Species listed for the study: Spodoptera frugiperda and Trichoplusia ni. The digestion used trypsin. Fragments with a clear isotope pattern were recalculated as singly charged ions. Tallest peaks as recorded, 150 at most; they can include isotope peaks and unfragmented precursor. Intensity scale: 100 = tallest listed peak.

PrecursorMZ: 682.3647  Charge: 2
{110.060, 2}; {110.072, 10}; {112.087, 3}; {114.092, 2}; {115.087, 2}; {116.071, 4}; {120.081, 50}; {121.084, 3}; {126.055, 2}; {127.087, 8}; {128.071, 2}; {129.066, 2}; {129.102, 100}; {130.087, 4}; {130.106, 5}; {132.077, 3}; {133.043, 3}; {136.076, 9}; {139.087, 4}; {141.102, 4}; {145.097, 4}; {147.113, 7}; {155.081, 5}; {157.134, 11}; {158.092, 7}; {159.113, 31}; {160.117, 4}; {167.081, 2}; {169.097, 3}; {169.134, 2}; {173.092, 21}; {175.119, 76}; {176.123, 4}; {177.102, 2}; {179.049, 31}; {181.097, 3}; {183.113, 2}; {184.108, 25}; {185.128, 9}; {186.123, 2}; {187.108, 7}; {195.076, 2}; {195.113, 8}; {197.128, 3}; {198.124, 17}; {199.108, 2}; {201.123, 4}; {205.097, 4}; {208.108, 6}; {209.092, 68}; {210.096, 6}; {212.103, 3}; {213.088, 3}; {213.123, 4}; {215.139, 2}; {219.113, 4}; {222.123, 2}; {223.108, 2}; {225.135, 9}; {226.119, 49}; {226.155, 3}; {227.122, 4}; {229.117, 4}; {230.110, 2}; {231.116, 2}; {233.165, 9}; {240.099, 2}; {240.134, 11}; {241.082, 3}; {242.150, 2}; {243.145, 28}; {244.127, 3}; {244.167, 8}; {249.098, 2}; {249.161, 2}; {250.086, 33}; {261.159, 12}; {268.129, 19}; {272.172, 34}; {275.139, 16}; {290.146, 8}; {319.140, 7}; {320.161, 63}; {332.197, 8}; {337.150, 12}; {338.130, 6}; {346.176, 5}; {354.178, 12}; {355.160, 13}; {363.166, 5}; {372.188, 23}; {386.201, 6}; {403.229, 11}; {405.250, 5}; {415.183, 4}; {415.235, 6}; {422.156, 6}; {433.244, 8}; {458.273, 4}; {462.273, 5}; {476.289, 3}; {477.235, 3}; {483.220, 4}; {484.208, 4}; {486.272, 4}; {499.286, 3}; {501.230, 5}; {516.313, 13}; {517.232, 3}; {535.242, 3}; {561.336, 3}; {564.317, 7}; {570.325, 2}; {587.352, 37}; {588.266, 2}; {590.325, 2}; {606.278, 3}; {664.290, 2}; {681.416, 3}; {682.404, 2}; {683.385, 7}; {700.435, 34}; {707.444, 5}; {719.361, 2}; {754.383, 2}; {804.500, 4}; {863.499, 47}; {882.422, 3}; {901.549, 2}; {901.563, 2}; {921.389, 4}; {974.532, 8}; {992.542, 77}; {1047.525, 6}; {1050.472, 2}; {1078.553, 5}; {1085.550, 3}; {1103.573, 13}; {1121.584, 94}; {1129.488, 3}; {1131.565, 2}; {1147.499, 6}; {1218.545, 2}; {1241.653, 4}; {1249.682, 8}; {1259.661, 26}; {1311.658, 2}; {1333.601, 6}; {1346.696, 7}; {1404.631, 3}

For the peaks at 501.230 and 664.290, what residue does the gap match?
The residue mass of tyrosine (Y) is 163.063, which matches the gap of 163.060.

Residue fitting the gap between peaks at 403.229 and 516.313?
The distance between the peaks is 113.084, which fits the residue mass of leucine or isoleucine (L/I), 113.084.

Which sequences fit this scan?
NKEEYIALLDR
ID confidence: near certain

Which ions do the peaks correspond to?
y1 at 175.119 | y2 at 290.146 | y3 at 403.229 | y4 at 516.313 | y5 at 587.352 | y6 at 700.435 | y7 at 863.499 | y8 at 992.542 | y9 at 1121.584 | y10 at 1249.682 | b2 at 243.145 | b3 at 372.188 | b4 at 501.230 | b5 at 664.290 | y1-NH3 at 158.092 | y3-NH3 at 386.201 | y4-NH3 at 499.286 | y5-NH3 at 570.325 | y8-H2O at 974.532 | y9-H2O at 1103.573 | b2-H2O at 225.135 | b2-NH3 at 226.119 | b3-H2O at 354.178 | b3-NH3 at 355.160 | b4-H2O at 483.220 | b4-NH3 at 484.208 | int IA-CO at 157.134 | int IA at 185.128 | int LD-CO at 201.123 | int LD at 229.117 | int EEY at 422.156 | int EYIA at 477.235 | int EEYI at 535.242 | imm R-NH3 at 112.087 | imm Y at 136.076 | y1 M+1 at 176.123 | b2-NH3 M+1 at 227.122

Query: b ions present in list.
b2, b3, b4 and b5.

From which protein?
Uncharacterized protein LOC126912247 (LOC126912247, A0A9R0E6N8, Spodoptera frugiperda), residues 293 to 303; the same sequence is also encoded elsewhere (other genes: 1).

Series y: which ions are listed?
y1, y2, y3, y4, y5, y6, y7, y8, y9 and y10.